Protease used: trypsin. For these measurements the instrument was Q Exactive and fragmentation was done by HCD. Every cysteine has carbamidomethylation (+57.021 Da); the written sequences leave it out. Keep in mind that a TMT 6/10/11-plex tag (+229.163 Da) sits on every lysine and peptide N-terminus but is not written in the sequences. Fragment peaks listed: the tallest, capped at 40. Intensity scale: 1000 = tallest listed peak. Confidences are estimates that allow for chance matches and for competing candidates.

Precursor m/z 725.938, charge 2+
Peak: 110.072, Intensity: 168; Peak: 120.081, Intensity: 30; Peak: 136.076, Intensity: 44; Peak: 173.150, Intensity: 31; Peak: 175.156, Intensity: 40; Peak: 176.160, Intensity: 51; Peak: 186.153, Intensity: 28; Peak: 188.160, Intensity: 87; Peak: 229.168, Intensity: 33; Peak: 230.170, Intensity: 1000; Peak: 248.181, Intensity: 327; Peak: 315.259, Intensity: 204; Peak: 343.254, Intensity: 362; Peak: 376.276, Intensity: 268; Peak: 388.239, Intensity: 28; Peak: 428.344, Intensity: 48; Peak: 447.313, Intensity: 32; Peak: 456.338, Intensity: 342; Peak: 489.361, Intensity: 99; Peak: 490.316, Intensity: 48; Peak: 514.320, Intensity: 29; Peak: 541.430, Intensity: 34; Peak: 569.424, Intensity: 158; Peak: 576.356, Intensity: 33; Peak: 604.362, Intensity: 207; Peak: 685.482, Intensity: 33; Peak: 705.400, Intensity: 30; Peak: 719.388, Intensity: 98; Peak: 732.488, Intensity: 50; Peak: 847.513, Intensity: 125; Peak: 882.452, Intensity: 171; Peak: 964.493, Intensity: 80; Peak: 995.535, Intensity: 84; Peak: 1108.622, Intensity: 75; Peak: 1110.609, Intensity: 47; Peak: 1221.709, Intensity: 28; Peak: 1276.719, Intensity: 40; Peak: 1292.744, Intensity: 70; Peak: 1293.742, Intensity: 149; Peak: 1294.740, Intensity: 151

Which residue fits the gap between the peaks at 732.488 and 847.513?
The residue mass of aspartate (D) is 115.027, which matches the gap of 115.025.

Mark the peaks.
* 376.276 = y1 +K
* 490.316 = y2 +N
* 604.362 = y3 +N
* 719.388 = y4 +D
* 882.452 = y5 +Y
* 995.535 = y6 +I
* 1108.622 = y7 +L
* 343.254 = b1 +L
* 456.338 = b2 +L
* 569.424 = b3 +I
* 732.488 = b4 +Y
* 847.513 = b5 +D
* 315.259 = a1
* 428.344 = a2
* 541.430 = a3
* 136.076 = imm(Y)
* 230.170 = cleaved tag

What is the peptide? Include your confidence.
LLIYDNNK
Estimated confidence: 99%
Runners-up: none in contention